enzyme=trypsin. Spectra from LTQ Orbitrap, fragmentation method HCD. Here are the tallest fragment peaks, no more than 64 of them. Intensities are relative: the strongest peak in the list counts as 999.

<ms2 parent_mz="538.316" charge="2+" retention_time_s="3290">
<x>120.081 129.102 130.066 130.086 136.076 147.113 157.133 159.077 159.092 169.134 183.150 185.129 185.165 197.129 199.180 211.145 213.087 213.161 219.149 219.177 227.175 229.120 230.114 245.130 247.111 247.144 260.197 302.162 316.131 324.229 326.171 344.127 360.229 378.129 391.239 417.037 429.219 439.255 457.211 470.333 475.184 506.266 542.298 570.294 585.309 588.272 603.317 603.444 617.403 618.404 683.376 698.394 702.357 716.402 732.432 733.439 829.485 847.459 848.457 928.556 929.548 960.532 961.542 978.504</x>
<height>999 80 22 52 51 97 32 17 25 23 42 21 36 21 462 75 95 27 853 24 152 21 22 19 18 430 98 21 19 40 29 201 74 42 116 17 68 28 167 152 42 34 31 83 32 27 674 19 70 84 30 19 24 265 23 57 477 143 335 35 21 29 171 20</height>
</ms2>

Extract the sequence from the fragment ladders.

Neutral precursor mass: 1074.617 Da, from m/z 538.316 at charge 2+.

y ions read from the C-terminal end; the starting point is water plus a proton (19.018):
y1 147.113: +128.095 = K
y2 260.197: +113.084 = L/I
y3 391.239: +131.042 = M
y4 506.266: +115.027 = D
y5 603.317: +97.051 = P
y6 716.402: +113.085 = L/I
y7 829.485: +113.083 = L/I
y8 928.556: +99.071 = V
MH+ minus the last y ion: 147.07 = F

b series, N-terminal residue first, counted from a proton (1.007):
b2 247.144: +246.137 = a gap, perhaps F + V
b3 360.229: +113.085 = L/I

The spectrum is assigned to FVILPDMLK, calculated mass 1074.615 Da. Telling L from I takes more than these masses.

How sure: almost certain
Fragment annotation:
* 147.113 = y1
* 260.197 = y2
* 391.239 = y3
* 506.266 = y4
* 603.317 = y5
* 302.162 = y5^2
* 716.402 = y6
* 829.485 = y7
* 928.556 = y8
* 247.144 = b2
* 360.229 = b3
* 129.102 = y1-18
* 130.086 = y1-17
* 585.309 = y5-18
* 698.394 = y6-18
* 219.149 = a2
* 183.150 = int LP-28
* 185.165 = int VI-28
* 199.180 = int IL-28
* 211.145 = int LP
* 213.087 = int PD
* 213.161 = int VI
* 227.175 = int IL
* 245.130 = int ML
* 324.229 = int ILP
* 326.171 = int LPD
* 344.127 = int PDM
* 439.255 = int ILPD
* 457.211 = int LPDM
* 120.081 = F immonium